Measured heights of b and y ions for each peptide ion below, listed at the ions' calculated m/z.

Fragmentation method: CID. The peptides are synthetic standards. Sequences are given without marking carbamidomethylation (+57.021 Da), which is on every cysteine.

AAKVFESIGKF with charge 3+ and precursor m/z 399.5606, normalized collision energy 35
143.081 10 b2
147.594 29 y2++
166.086 5 y1
232.647 14 y4++
259.160 2 b5++
271.176 5 b3
276.163 31 y5++
323.682 57 b6++
340.684 2 y6++
351.203 100 y3
367.198 26 b7++
370.245 5 b4
423.740 14 b8++
464.287 31 y4
516.298 10 b10++
517.313 10 b5
527.800 43 y9++
551.319 88 y5
563.319 12 y10++
646.356 21 b6
680.361 5 y6
733.388 17 b7

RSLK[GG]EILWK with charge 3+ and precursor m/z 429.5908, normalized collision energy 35
147.113 11 y1
244.140 8 b2
280.184 6 y4++
300.185 72 b4++
333.192 53 y2
344.705 2 y5++
357.224 49 b3
364.706 40 b5++
421.248 36 b6++
446.276 100 y3
465.774 27 y6++
477.790 25 b7++
522.316 6 y7++
559.360 60 y4
565.832 1 y8++
570.830 47 b8++
599.362 10 b4
688.403 58 y5
728.405 12 b5
841.489 4 b6
954.573 2 b7

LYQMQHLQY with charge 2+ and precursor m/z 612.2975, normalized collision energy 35
182.081 3 y1
277.155 11 b2
310.140 5 y2
405.213 12 b3
423.224 2 y3
457.731 5 b7++
474.224 12 y7++
521.761 100 b8++
536.254 4 b4
555.755 7 y8++
560.283 11 y4
664.312 5 b5
688.341 6 y5
801.371 6 b6
819.382 17 y6
914.455 17 b7
947.440 24 y7
1042.514 17 b8

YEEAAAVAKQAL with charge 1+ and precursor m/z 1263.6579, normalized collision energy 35
422.156 3 b3
459.293 8 y4
493.193 3 b4
530.330 17 y5
564.230 4 b5
629.398 5 y6
635.267 12 b6
700.435 7 y7
734.336 34 b7
771.472 4 y8
805.373 30 b8
842.509 7 y9
933.468 12 b9
971.552 10 y10
1061.526 100 b10
1132.563 94 b11

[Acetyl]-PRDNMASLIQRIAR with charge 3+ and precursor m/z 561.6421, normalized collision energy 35
175.119 15 y1
246.156 6 y2
258.174 2 y4++
296.172 7 b2
322.204 2 y5++
328.645 2 b5++
359.240 14 y3
364.163 4 b6++
378.746 5 y6++
407.679 4 b7++
411.199 17 b3
435.288 7 y7++
464.221 2 b8++
478.804 10 y8++
514.322 27 y9++
515.341 6 y4
520.763 2 b9++
525.242 27 b4
579.842 15 y10++
584.793 5 b10++
636.864 83 y11++
643.400 4 y5
656.282 25 b5
662.843 34 b11++
694.377 86 y12++
719.385 24 b12++
727.319 18 b6
754.904 100 b13++
756.484 36 y6
772.428 1 y13++
814.351 27 b7
927.435 29 b8
956.600 1 y8
1040.519 7 b9
1168.578 1 b10

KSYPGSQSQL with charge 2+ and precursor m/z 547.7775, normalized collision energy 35
216.134 7 b2
260.160 3 y2
347.193 8 y3
379.198 68 b3
418.201 6 b8++
475.251 7 y4
476.250 5 b4
482.230 46 b9++
533.272 4 b5
562.283 2 y5
619.305 3 y6
620.304 7 b6
716.357 100 y7
748.362 18 b7
835.394 8 b8
879.421 7 y8
963.453 9 b9

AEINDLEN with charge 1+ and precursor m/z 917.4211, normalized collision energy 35
314.171 4 b3
375.187 2 y3
428.214 8 b4
490.214 6 y4
543.241 25 b5
604.257 8 y5
656.325 60 b6
717.341 15 y6
785.368 100 b7
846.384 2 y7

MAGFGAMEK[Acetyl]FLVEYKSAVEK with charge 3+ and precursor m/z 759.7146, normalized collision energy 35
260.106 5 b3
276.155 1 y2
407.175 3 b4
464.196 1 b5
477.251 1 y8++
526.785 2 y9++
533.293 2 y5
535.233 2 b6
583.327 1 y10++
613.291 1 b11++
656.861 4 y11++
661.388 5 y6
662.825 1 b12++
666.274 2 b7
741.914 9 y12++
806.435 12 y13++
824.451 2 y7
871.955 28 y14++
872.925 14 b15++
907.474 17 y15++
935.985 100 y16++
951.960 2 b17++
953.494 2 y8
1001.494 2 b18++
1009.519 17 y17++
1052.562 2 y9
1073.548 29 y19++

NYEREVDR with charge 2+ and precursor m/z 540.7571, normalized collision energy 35
175.119 34 y1
278.114 4 b2
290.146 5 y2
337.683 43 y5++
346.654 2 b5++
389.214 19 y3
402.204 6 y6++
407.156 4 b3
483.736 8 y7++
518.257 19 y4
563.257 4 b4
674.358 2 y5
692.300 14 b5
791.368 6 b6
803.401 1 y6
906.395 100 b7

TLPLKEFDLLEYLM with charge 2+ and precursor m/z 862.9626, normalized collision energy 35
263.142 4 y2
425.276 1 b4
426.206 4 y3
553.371 2 b5
555.248 9 y4
585.842 2 b10++
650.363 18 b11++
668.332 8 y5
682.413 12 b6
707.370 2 y11++
731.895 41 b12++
755.897 100 y12++
781.416 5 y6
788.437 21 b13++
829.482 8 b7
896.443 3 y7
944.509 7 b8
1043.512 1 y8
1057.593 14 b9
1170.677 30 b10
1172.554 3 y9
1299.719 22 b11
1300.649 12 y10
1413.733 1 y11
1462.783 14 b12
1510.786 5 y12